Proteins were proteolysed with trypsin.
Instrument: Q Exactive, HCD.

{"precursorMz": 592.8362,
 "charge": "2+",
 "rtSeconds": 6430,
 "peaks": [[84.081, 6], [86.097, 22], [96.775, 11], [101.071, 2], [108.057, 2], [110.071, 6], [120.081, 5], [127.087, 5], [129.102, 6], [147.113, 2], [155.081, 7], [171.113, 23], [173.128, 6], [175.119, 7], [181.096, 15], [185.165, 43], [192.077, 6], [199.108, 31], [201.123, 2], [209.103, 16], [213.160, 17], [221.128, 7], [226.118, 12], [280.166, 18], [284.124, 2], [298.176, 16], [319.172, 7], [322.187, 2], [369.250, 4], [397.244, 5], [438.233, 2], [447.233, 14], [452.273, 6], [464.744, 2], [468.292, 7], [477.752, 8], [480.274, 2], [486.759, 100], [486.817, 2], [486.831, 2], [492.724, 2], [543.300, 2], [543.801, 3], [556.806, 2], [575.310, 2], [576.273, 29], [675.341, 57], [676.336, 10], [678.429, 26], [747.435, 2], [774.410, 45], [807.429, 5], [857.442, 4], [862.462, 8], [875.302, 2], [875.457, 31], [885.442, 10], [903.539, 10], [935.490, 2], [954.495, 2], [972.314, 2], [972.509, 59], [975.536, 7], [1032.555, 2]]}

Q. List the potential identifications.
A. IVPTVVEQSGR
Chance of being right: 99%
Also possible: nothing close

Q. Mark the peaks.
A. 175.119 y1, 319.172 y3, 447.233 y4, 576.273 y5, 675.341 y6, 774.410 y7, 875.457 y8, 438.233 y8++, 972.509 y9, 486.759 y9++, 213.160 b2, 857.442 y8-H2O, 954.495 y9-H2O, 477.752 y9-H2O++, 185.165 a2, 171.113 int(PT-CO), 173.128 int(TV-CO), 181.096 int(PT-H2O), 199.108 int(PT), 201.123 int(TV), 280.166 int(VPT-H2O), 298.176 int(VPT), 397.244 int(VPTV), 86.097 immonium L/I, 101.071 immonium Q

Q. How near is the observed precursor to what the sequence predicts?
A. We calculate m/z 592.8353, so the error is +1.5 ppm.

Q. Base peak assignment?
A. m/z 486.759: y9++, the last 9 residues (PTVVEQSGR), charge 2+.